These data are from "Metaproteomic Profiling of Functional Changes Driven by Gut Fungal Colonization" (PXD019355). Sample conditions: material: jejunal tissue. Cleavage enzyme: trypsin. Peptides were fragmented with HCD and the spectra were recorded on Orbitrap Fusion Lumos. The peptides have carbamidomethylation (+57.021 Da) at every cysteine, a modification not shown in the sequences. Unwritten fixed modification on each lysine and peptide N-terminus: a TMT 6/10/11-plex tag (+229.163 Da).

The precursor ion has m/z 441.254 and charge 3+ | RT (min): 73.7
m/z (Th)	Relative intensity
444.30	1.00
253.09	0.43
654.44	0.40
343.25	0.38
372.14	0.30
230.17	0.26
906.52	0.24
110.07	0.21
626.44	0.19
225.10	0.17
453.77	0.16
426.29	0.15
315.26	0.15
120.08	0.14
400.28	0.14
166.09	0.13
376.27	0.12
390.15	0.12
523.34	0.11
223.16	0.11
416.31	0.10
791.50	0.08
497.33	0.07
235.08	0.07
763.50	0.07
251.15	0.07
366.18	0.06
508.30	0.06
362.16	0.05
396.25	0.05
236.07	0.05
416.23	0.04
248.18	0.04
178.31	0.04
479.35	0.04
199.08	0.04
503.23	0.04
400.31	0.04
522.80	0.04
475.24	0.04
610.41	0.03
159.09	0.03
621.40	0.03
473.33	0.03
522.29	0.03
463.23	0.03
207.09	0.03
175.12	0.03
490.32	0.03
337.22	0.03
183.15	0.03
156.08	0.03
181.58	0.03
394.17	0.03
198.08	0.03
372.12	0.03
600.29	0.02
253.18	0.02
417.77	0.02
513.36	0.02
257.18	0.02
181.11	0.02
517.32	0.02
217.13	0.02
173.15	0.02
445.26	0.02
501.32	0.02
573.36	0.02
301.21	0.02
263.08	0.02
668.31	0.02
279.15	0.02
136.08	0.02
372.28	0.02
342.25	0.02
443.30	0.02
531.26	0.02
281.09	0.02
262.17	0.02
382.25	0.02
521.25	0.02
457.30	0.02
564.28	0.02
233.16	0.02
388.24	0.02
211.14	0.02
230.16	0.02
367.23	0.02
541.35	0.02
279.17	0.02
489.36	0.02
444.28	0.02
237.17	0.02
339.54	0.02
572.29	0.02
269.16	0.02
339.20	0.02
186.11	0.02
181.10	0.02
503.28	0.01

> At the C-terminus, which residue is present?
F, phenylalanine.

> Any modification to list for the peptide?
Nope.

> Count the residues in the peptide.
9 residues long.

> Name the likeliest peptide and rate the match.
{"LTPIHDHIF": "near certain"}

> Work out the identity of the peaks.
166.09 (y1), 279.17 (y2), 416.23 (y3), 531.26 (y4), 668.31 (y5), 343.25 (b1), 444.30 (b2), 541.35 (b3), 654.44 (b4), 791.50 (b5), 396.25 (b5^2+), 906.52 (b6), 453.77 (b6^2+), 522.29 (b7^2+), 426.29 (b2-H2O), 523.34 (b3-H2O), 315.26 (a1), 416.31 (a2), 513.36 (a3), 626.44 (a4), 763.50 (a5), 183.15 (int. PI-CO), 211.14 (int. PI), 223.16 (int. IH-CO), 225.10 (int. HD-CO), 251.15 (int. IH), 253.09 (int. HD), 366.18 (int. IHD), 390.15 (int. HDH), 463.23 (int. PIHD), 503.23 (int. IHDH), 600.29 (int. PIHDH), 110.07 (immonium H), 120.08 (immonium F), 230.17 (intact tag), 522.80 (b7^2+ M+1)

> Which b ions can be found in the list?
b1, b2, b3, b4, b5, b6 and b7.

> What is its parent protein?
Proteasome subunit beta type-6 (Psmb6, Q60692), residues 67 to 75.

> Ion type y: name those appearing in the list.
y1, y2, y3, y4 and y5.

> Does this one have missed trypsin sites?
None present.